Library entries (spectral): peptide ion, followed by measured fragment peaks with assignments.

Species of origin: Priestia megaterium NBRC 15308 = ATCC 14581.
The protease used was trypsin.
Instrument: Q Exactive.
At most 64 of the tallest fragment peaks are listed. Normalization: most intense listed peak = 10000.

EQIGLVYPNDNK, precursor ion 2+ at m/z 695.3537
102.05/1965 [a1+]; 110.07/1011; 129.07/6689; 129.10/4365 [y1-H2O+]; 130.05/318; 130.07/520;
130.09/520 [y1-NH3+]; 136.08/2070 [imm. Y]; 143.12/908 [int. IG-CO]; 144.05/340; 147.08/1372; 147.11/958 [y1+];
159.08/340; 171.11/1188 [int. IG]; 175.12/757; 185.17/836; 187.07/341; 195.08/358;
212.10/2893 [int. PN]; 223.07/1842; 226.12/327; 240.10/9497 [b2-H2O+]; 241.08/810 [b2-NH3+]; 244.13/718 [y2-NH3+];
245.02/457; 258.11/4727 [b2+]; 261.16/2120 [y2+]; 270.18/971 [int. GLV]; 308.16/569; 310.22/316;
323.10/412; 323.13/797; 325.19/2615; 327.13/2834 [int. PND]; 327.17/724; 353.18/4036 [b3-H2O+];
376.18/957 [y3+]; 395.23/324; 396.15/681; 410.20/7725 [b4-H2O+]; 425.13/356; 441.17/698 [int. PNDN];
442.16/1405; 459.18/715; 490.19/899; 495.29/422; 523.28/678 [b5-H2O+]; 552.24/610;
558.12/396; 569.26/812 [y5-H2O+]; 570.25/1655 [y5-NH3+]; 587.20/337; 587.28/10000 [y5+]; 622.34/424;
678.32/317; 732.33/566 [y6-H2O+]; 733.32/437 [y6-NH3+]; 750.35/2456 [y6+]; 751.34/375; 849.41/958 [y7+];
858.58/351; 956.32/367; 1019.51/887 [y9+]; 1104.24/396
Conf.: 0.99

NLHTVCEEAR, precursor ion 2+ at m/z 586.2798
83.06/786; 84.04/366 [imm. E-H2O]; 84.08/1285; 86.10/1741 [imm. L/I]; 86.69/164; 93.04/625;
110.07/10000 [imm. H]; 112.09/339 [imm. R-NH3]; 129.10/1161; 130.09/452; 132.73/195; 138.07/420;
138.09/369; 140.07/403; 147.11/309; 155.12/504; 158.09/397 [y1-NH3+]; 166.10/411;
175.12/1984 [y1+]; 183.11/882; 193.11/235; 195.09/589; 200.14/1798 [a2+]; 203.10/249;
204.13/807; 213.16/421; 221.10/377 [int. HT-H2O]; 229.13/486 [y2-NH3+]; 233.14/1109; 239.11/1085 [int. HT];
246.16/3865 [y2+]; 250.71/248; 251.15/496 [int. LH]; 261.13/217; 284.20/635; 303.20/262;
320.17/317; 330.16/538; 347.18/1730 [b3-H2O+]; 351.66/200; 374.24/594; 375.20/626 [y3+];
386.17/235; 419.12/212; 525.24/338; 556.36/266; 558.28/366; 607.25/830 [y5+];
681.27/274; 706.32/1992 [y6+]; 807.37/3013 [y7+]; 817.34/722; 926.42/1932; 944.41/444 [y8+]
Conf.: 0.99

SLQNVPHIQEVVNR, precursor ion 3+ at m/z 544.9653
120.08/193; 128.11/665; 129.10/716; 130.07/2147; 130.09/365; 130.10/183;
136.08/263; 147.11/430; 158.09/234 [y1-NH3+]; 159.09/356; 166.06/730; 173.13/10000 [a2+];
175.12/1969 [y1+]; 180.08/178; 181.06/337; 185.16/224; 186.12/720 [int. NV-CO]; 197.10/187;
201.12/967 [b2+]; 207.12/724 [int. PH-CO]; 214.10/191; 214.12/229 [int. NV]; 223.15/645 [int. HI-CO]; 225.10/1300;
225.12/287; 226.08/629; 232.14/734; 235.12/4060 [int. PH]; 242.15/217 [int. LQ]; 243.11/619 [int. QN];
244.17/664; 251.15/539 [int. HI]; 272.13/325 [y2-NH3+]; 289.16/414 [y2+]; 294.14/211; 297.16/265;
324.17/603; 325.15/239; 331.20/252; 342.18/388 [int. QNV]; 348.20/490 [int. PHI]; 388.23/640 [y3+];
472.26/184; 487.30/1353 [y4+]; 502.32/307; 503.27/295; 520.25/255; 528.30/249;
531.27/250; 557.28/446; 559.27/467; 616.34/1094 [y5+]; 633.34/229; 644.35/235 [y11-NH3++];
672.35/180; 708.38/293; 716.20/218; 727.38/494 [y6-NH3+]; 744.40/3347 [y6+]; 857.48/4121 [y7+];
994.54/2703 [y8+]; 1073.57/303; 1074.55/193; 1091.59/5361 [y9+]
Conf.: 0.99